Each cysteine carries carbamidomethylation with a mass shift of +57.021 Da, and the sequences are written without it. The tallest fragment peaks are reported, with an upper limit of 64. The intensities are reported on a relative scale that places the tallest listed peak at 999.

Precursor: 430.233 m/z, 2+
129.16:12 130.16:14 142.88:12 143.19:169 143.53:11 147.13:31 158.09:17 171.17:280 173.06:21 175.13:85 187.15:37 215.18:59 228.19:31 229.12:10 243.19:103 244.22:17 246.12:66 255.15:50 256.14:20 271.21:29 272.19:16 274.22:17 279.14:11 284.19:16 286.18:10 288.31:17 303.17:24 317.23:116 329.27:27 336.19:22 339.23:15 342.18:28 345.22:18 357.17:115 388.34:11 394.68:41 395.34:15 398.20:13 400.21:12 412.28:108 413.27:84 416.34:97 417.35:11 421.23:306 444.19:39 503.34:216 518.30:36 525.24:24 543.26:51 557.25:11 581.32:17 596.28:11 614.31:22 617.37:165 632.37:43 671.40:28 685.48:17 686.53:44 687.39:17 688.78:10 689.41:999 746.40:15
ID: AVGESVAAR
Match confidence: firm, 99%
Formula: C35H62N12O13 | Calculated monoisotopic mass: 858.4559 Da | Backbone bonds with an ion: 8 of 8 | Source protein: Arp2/3 complex 34 kDa subunit (AB1Y20_023017, A0AB34JCU1) | Observed mass: 858.451 Da | Residues the ladder does not order: none
Identified fragments:
143.19: a2
171.17: b2
175.13: y1
243.19: y5-H2O++
246.12: y2
317.23: y3
329.27: a4
357.17: b4
394.68: y8++
416.34: y4
417.35: y4 iso1
421.23: parent-H2O++
444.19: b5
503.34: y5
525.24: b6-H2O
543.26: b6
632.37: y6
671.40: y7-H2O
689.41: y7

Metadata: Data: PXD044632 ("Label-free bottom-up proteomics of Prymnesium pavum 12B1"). Sample origin: Prymnesium parvum. Conditions of this sample: strain: 12B1; material: lyophilized cell pellet; extract: tryptic peptides (urea/SDS lysate). The proteins were cleaved with trypsin. Measured on Orbitrap Fusion (CID). MS2 resolution: low (0.5 m/z tolerance).